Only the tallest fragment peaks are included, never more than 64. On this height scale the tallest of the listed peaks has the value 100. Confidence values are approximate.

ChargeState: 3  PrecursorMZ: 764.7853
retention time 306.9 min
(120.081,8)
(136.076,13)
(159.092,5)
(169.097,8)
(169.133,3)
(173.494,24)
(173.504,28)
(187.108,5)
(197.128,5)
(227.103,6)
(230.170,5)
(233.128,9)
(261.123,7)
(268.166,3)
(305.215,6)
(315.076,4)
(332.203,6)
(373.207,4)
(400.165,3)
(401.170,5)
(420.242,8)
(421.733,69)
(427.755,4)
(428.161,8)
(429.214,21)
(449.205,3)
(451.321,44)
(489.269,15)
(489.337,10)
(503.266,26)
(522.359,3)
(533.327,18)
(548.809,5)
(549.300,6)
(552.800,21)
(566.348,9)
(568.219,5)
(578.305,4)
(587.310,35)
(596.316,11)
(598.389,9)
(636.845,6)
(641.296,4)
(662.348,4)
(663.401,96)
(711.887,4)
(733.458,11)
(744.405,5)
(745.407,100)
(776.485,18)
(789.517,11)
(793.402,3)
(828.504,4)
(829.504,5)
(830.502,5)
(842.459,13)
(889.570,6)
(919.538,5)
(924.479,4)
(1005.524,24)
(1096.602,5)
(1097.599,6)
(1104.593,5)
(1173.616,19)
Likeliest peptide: [TMTpro]-DLPDPYVSVLLLPDK[TMTpro] (0.99)
Mods: a TMTpro tag on the N-terminus and a TMTpro tag on K15; Chemical formula: C95[13C]14H176N18[15N]4O30; Theoretical neutral mass: 2291.3274 Da; Intensity explained: 48%; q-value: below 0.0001; Source protein: Extended synaptotagmin-1 (Esyt1, Q3U7R1); Species: Mus musculus
Fragment matches: 745.41 (b4) | 663.40 (y3) | 451.32 (y1) | 1005.52 (b6) | 1173.62 (b8-H2O) | 533.33 (b2) | 776.49 (y4) | 136.08 (immonium Y) | 842.46 (b5) | 566.35 (y2) | 233.13 (int PY-CO) | 420.24 (b1) | 169.10 (int VS-H2O) | 261.12 (int PY) | 332.20 (y3 2+) | 889.57 (y5) | 305.22 (cleaved tag) | 187.11 (int VS) | 1104.59 (b7)

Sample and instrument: Sample source (organism): Mus musculus. Proteolysis was carried out with trypsin. Acquired on Orbitrap Fusion with HCD.